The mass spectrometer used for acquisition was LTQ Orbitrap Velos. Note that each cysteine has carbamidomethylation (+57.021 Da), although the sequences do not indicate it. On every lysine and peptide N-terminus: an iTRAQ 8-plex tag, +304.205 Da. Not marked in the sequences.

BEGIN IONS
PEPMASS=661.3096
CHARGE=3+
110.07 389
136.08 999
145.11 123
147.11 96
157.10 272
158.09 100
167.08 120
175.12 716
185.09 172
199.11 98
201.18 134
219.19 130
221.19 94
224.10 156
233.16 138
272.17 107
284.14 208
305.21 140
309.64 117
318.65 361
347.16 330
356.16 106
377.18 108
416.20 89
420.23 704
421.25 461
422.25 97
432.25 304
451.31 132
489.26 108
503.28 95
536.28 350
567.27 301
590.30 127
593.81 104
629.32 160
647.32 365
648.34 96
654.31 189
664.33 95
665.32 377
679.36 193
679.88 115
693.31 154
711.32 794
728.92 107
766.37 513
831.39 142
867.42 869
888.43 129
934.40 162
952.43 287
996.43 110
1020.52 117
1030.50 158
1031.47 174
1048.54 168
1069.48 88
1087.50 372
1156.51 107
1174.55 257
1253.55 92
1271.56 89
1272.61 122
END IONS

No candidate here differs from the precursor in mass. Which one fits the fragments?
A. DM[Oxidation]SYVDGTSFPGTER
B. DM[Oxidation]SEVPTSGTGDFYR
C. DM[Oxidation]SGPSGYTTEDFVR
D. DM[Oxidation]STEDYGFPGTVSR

C (DM[Oxidation]SGPSGYTTEDFVR). Number of matched b and y ions: 5 for A, 4 for B, 15 for C and 4 for D.

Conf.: confident, 99%
Ion assignments:
mz,ion
136.08,immonium Y
157.10,int(PS-CO)
158.09,y1-NH3
167.08,int(PS-H2O)
175.12,y1
185.09,int(PS)
305.21,intact tag
420.23,b1
421.25,y3
422.25,y3+i
503.28,b2-CH4SO
536.28,y4
567.27,b2
647.32,y5-H2O
648.34,y5-H2O+i
654.31,b3
665.32,y5
693.31,b4-H2O
711.32,b4
766.37,y6
867.42,y7
888.43,b7-CH4SO
934.40,b7-H2O
952.43,b7
1030.50,y8
1069.48,y9-H2O
1087.50,y9
1156.51,y10-H2O
1174.55,y10
1253.55,y11-H2O
1271.56,y11